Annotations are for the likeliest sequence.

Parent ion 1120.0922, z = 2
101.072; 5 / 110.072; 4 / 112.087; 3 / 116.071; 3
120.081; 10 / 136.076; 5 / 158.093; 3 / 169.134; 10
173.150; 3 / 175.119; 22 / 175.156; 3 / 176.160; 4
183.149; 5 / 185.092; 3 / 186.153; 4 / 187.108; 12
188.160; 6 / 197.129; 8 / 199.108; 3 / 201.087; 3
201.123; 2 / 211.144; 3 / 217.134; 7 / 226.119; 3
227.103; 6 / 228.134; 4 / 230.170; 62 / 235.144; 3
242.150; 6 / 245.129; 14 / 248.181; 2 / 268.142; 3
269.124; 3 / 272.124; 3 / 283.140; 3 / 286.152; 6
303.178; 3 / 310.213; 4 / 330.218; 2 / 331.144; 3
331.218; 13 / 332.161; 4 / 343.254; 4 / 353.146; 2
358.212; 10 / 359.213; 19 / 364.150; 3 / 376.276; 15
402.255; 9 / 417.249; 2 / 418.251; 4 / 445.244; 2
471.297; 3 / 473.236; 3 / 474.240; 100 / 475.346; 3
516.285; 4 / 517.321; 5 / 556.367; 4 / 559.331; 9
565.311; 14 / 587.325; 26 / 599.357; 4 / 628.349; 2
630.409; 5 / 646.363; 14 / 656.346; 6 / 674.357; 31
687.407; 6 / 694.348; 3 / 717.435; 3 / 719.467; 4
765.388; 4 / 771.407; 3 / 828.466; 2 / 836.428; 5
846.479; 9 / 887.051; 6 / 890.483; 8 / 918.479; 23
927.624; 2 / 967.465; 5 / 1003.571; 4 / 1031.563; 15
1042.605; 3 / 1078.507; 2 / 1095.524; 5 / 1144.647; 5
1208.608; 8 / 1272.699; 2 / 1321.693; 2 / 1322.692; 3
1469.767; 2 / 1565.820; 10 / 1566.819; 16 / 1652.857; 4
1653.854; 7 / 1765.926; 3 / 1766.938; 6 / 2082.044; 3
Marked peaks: 101.07: Q immonium; 112.09: R-NH3 immonium; 120.08: F immonium; 136.08: Y immonium; 158.09: y1-NH3; 175.12: y1; 185.09: int SP; 201.09: int AE; 201.12: int LS; 217.13: int PF-CO; 228.13: int VQ; 230.17: cleaved tag; 242.15: int IQ; 245.13: int PF; 272.12: int AAE; 286.15: y2-NH3; 303.18: y2; 331.14: int QMA; 331.22: a1; 332.16: int SPF; 358.21: int PFI; 359.21: b1; 364.15: int AEY; 445.24: int LSPF; 471.30: int PFII; 474.24: b2; 559.33: a3; 565.31: y4; 587.33: b3; 599.36: int PFIIQ; 646.36: a4; 656.35: b4-H2O; 674.36: b4; 694.35: y5; 765.39: y6; 771.41: b5; 836.43: y7; 890.48: a6; 918.48: b6; 967.47: y8; 1003.57: a7; 1031.56: b7; 1078.51: y9-NH3; 1095.52: y9; 1144.65: b8; 1208.61: y10; 1272.70: b9; 1321.69: y11; 1322.69: y11 13C; 1565.82: y13; 1566.82: y13 13C; 1652.86: y14; 1653.85: y14 13C; 1765.93: y15; 1766.94: y15 13C
Possible identities: {"[TMT6plex]-EDLSPFIIQMAAEYVQR": "99%"}
Mods: a TMT 6/10/11-plex tag on the N-terminus | Elemental formula: C98[13C]4H160N23[15N]O30S | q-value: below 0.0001 | Measured neutral mass: 2238.170 Da | Order taken from the database: Y14-V15

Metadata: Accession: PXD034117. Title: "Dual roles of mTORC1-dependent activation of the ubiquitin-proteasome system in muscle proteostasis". The sample under study is from Mus musculus. Conditions of this sample: material: skeletal muscle. The protein sample was treated with trypsin for digestion. Acquisition was done on Q Exactive HF.